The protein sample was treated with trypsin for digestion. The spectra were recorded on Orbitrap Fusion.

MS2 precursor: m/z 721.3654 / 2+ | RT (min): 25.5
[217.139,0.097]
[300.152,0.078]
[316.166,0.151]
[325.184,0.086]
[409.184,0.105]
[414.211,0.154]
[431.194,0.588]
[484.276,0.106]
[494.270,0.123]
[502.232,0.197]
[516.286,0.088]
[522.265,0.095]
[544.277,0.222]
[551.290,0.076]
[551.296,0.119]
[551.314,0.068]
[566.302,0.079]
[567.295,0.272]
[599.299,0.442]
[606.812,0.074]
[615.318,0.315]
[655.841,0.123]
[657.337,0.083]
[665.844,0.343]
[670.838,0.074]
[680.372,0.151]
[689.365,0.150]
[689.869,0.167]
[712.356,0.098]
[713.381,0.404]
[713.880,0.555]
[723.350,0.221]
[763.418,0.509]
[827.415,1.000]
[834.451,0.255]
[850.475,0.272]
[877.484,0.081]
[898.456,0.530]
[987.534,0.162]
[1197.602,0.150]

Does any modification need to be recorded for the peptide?
Yep: oxidation on M12.

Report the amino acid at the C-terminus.
R, that is, arginine.

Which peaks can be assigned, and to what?
409.18 = y3, 522.27 = y4, 827.42 = y7, 414.21 = y7++, 898.46 = y8, 1197.60 = y11, 599.30 = y11++, 655.84 = y12++, 316.17 = b3, 431.19 = b4, 544.28 = b5, 615.32 = b6, 712.36 = b7, 763.42 = y7-CH4SO, 834.45 = y8-CH4SO, 217.14 = a2, 516.29 = a5, 689.37 = prec-CH4SO++, 300.15 = internal-IAD, 689.87 = prec-CH4SO++ M+1

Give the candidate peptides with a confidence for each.
MIADIAPAHISM(ox)R [0.99]

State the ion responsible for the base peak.
Peak m/z 827.415 -> y7: the last 7 residues (PAHISMR), charge 1+.

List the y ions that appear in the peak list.
y3, y4, y7, y8, y11 and y12.

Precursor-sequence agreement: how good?
m/z (calc) = 721.3681; error = -3.8 ppm.

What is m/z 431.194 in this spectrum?
Peak at m/z 431.194, assigned b4: the first 4 residues (MIAD), charge 1+.